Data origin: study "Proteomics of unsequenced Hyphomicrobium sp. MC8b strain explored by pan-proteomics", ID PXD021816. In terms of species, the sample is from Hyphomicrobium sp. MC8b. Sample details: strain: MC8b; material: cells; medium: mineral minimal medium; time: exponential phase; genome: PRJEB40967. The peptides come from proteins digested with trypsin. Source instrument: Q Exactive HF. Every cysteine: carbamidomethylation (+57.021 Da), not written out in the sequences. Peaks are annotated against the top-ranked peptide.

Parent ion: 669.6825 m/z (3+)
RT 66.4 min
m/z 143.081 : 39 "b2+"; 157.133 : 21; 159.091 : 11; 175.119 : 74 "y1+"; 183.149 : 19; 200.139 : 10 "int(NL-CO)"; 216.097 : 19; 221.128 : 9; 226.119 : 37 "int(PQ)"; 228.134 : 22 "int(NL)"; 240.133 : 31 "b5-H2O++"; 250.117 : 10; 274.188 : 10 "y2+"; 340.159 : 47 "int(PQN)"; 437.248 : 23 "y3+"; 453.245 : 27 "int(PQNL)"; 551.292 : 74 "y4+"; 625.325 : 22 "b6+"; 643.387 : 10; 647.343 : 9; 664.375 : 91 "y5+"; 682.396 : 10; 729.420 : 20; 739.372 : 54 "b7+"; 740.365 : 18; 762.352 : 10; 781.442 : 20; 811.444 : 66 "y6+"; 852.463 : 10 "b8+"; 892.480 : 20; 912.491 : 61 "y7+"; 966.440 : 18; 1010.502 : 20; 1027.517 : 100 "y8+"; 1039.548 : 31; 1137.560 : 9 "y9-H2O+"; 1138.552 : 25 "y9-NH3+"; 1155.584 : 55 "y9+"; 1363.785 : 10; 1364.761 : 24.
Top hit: AAEKPQNLQDTFLNYVR
Match probability: 99%
Other candidates: none close
Chemical formula: C89H139N25O28 | Share of listed intensity explained: 74% | Backbone bonds with an ion: 12 of 16 | From protein: RNA-binding protein Hfq (hfq, A0A1I7NWE0) | Protein positions: 2-18 | Neutral mass: 2006.026 Da